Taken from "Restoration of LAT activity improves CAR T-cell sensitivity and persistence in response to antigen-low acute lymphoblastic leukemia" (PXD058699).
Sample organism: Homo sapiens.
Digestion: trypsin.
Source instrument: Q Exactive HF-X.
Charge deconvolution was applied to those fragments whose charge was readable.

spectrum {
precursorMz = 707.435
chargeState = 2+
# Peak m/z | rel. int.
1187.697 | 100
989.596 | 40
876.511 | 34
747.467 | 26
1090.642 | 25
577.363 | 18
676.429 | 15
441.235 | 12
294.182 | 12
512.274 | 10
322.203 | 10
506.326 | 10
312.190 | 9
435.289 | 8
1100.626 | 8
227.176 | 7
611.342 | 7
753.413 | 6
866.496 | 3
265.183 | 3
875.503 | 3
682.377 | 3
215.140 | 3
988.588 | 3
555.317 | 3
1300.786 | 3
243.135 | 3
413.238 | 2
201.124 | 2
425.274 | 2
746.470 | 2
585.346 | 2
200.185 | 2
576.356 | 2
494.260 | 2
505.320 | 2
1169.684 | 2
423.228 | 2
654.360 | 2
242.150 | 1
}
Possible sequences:
1. ILPTLEAVAALGNK[Label:2H(4)], 99%
Mods: a SILAC label on K14; Calculated mass: 1412.8541 Da; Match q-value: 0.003; Organism: Homo sapiens; Observed mass: 1412.855 Da; Order taken from the database: N13-K14
Assigned peaks: 215.140 -> internal-TL, 227.176 -> b2+, 242.150 -> internal-AVA, 243.135 -> internal-LE, 265.183 -> y2+, 294.182 -> internal-LPT-H2O, 312.190 -> internal-LPT, 322.203 -> y3+, 413.238 -> internal-LEAV, 425.274 -> b4+, 435.289 -> y4+, 441.235 -> internal-PTLE, 506.326 -> y5+, 512.274 -> internal-PTLEA, 577.363 -> y6+, 585.346 -> y12-H2O++, 611.342 -> internal-PTLEAV, 676.429 -> y7+, 747.467 -> y8+, 876.511 -> y9+, 989.596 -> y10+, 1090.642 -> y11+, 1169.684 -> y12-H2O+, 1187.697 -> y12+, 1300.786 -> y13+